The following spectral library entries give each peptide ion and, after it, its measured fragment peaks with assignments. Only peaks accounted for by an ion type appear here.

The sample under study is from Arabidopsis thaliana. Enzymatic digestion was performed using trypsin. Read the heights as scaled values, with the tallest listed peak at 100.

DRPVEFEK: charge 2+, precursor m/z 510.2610
1. 147.113,43 <y1>
2. 255.109,32 <b2-NH3>
3. 258.144,17 <y2-H2O>
4. 272.134,16 <b2>
5. 276.154,12 <y2>
6. 326.170,5 <y5^2>
7. 423.223,19 <y3>
8. 452.746,68 <y7^2>
9. 468.256,14 <b4>
10. 482.271,5 <internal RPVE>
11. 501.260,18 <parent-H2O^2>
12. 569.299,19 <a5>
13. 597.298,100 <b5>
14. 716.368,26 <a6>
15. 730.379,8 <y6-H2O>
16. 744.364,59 <b6>
17. 748.388,24 <y6>
18. 845.417,53 <a7>
19. 873.405,80 <b7>
Posterior probability: 99%

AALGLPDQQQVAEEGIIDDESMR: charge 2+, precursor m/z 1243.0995
1. 268.165,9 <internal GLP>
2. 313.186,26 <b4>
3. 341.146,6 <internal PDQ>
4. 381.249,8 <internal LGLP>
5. 398.275,16 <a5>
6. 426.273,8 <b5>
7. 469.202,9 <internal PDQQ>
8. 522.233,11 <y4>
9. 597.261,9 <internal PDQQQ>
10. 637.260,14 <y5>
11. 696.329,9 <internal PDQQQV>
12. 752.284,17 <y6>
13. 865.364,19 <y7>
14. 1021.457,15 <y18-H2O^2>
15. 1030.463,60 <y18^2>
16. 1035.474,25 <y9>
17. 1121.591,6 <b11>
18. 1164.527,22 <y10>
19. 1172.050,6 <y21^2>
20. 1234.100,8 <parent-H2O^2>
21. 1293.559,23 <y11>
22. 1364.598,54 <y12>
23. 1463.667,19 <y13>
24. 1573.710,8 <y14-H2O>
25. 1591.717,22 <y14>
26. 1719.785,13 <y15>
27. 1847.844,10 <y16>
28. 1962.861,6 <y17>
29. 2059.922,100 <y18>
Posterior probability: 99%

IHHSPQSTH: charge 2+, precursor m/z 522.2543
1. 156.077,59 <y1>
2. 223.155,23 <a2>
3. 225.099,26 <internal HS>
4. 251.151,100 <b2>
5. 257.124,11 <y2>
6. 344.157,24 <y3>
7. 370.195,11 <b3-H2O>
8. 385.186,21 <b7-H2O^2>
9. 388.212,24 <b3>
10. 397.186,48 <y7^2>
11. 456.706,7 <y8-H2O^2>
12. 465.714,98 <y8^2>
13. 513.250,7 <parent-H2O^2>
14. 569.268,71 <y5>
15. 638.288,9 <y6-H2O>
16. 656.295,11 <y6>
17. 775.348,33 <y7-H2O>
18. 793.357,94 <y7>
Posterior probability: 99%

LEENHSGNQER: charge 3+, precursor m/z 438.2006
1. 175.119,16 <y1>
2. 215.140,36 <a2>
3. 225.099,4 <internal HS>
4. 243.134,5 <b2>
5. 405.185,21 <y7-H2O^2>
6. 414.191,34 <y7^2>
7. 432.219,4 <y3>
8. 471.214,14 <y8^2>
9. 526.727,43 <y9-H2O^2>
10. 527.219,13 <y9-NH3^2>
11. 535.734,22 <y9^2>
12. 546.266,4 <y4>
13. 591.249,100 <y10-H2O^2>
14. 600.254,81 <y10^2>
15. 603.284,32 <y5>
16. 690.317,72 <y6>
17. 827.375,11 <y7>
18. 941.425,4 <y8>
Posterior probability: 99%